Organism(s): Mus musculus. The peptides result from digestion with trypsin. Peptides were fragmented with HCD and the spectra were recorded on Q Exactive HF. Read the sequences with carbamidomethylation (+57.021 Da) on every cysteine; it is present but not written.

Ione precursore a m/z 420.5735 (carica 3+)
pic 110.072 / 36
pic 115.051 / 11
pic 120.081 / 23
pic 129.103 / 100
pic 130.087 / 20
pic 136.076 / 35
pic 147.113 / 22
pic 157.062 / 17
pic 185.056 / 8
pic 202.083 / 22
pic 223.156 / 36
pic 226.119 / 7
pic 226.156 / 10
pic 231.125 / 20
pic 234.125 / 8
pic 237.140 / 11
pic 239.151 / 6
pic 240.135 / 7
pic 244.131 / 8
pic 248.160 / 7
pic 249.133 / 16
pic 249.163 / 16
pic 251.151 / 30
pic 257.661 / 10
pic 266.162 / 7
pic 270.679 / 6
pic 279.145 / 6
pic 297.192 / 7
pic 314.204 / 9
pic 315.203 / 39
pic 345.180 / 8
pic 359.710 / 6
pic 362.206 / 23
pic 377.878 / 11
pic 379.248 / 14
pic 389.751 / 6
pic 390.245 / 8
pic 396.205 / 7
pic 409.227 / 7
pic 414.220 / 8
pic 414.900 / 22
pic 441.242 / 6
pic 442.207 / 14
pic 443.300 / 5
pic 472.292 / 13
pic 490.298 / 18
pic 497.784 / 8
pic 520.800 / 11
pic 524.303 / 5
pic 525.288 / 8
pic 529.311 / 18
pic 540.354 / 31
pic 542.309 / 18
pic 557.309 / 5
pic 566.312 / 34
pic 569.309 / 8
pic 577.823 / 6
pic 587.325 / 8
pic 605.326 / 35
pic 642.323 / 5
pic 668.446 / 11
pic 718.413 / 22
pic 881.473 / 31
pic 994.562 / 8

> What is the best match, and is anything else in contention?
KHIYIDKNTK
Match probability: 99%

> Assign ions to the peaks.
110.07	immonium H
129.10	y1-H2O+
130.09	y1-NH3+
136.08	immonium Y
147.11	y1+
223.16	HI-CO internal
237.14	y4-NH3++
244.13	DK internal
248.16	y2+
249.13	b2-NH3+
251.15	HI internal
266.16	b2+
345.18	y3-NH3+
359.71	y6++
362.21	y3+
377.88	y9+++
379.25	b3+
414.90	precursor-NH3+++
441.24	y7++
472.29	y4-H2O+
490.30	y4+
497.78	y8++
524.30	b4-H2O+
525.29	b4-NH3+
542.31	b4+
557.31	b9++
566.31	y9++
587.33	y5-H2O+
605.33	y5+
718.41	y6+
881.47	y7+
994.56	y8+
Looks chimeric with: SNNFQKPKPAK (3+), giving b2+ 202.08, y3+ 315.20, y4+ 443.30, y5+ 540.35, y6+ 668.45